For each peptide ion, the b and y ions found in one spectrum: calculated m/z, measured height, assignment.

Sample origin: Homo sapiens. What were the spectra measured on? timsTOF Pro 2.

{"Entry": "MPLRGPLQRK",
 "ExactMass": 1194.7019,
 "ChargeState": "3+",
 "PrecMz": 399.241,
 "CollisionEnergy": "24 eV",
 "x": [427.770, 431.272, 484.312, 532.838, 544.357, 641.409, 698.431],
 "h": [34, 34, 45, 100, 26, 28, 16],
 "annotation": ["y7²⁺", "y3", "y8²⁺", "y9²⁺", "y4", "y5", "y6"]}

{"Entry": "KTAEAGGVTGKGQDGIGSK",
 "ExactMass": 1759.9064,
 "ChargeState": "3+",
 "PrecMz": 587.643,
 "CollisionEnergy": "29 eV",
 "x": [291.166, 404.250, 430.230, 500.775, 524.275, 630.831, 666.349, 714.378, 761.379, 807.908, 815.426, 816.913, 889.474, 946.495, 1047.543],
 "h": [83, 55, 81, 99, 99, 84, 66, 92, 41, 96, 57, 100, 48, 41, 45],
 "annotation": ["y3", "y4", "b4", "b11²⁺", "y11²⁺", "y14²⁺", "y15²⁺", "b8", "y8", "b18²⁺", "b9", "y18²⁺", "y9", "y10", "y11"]}

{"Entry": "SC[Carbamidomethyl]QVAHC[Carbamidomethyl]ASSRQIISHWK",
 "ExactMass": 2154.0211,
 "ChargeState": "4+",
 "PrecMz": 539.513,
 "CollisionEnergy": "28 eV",
 "x": [248.070, 342.150, 376.129, 546.234, 557.283, 621.341, 656.860, 670.367, 736.875, 840.923, 843.396],
 "h": [86, 74, 49, 76, 64, 45, 76, 16, 100, 82, 61],
 "annotation": ["b2", "b6²⁺", "b3", "b5", "y4", "y10²⁺", "y11²⁺", "y5", "y12²⁺", "y14²⁺", "b15²⁺"]}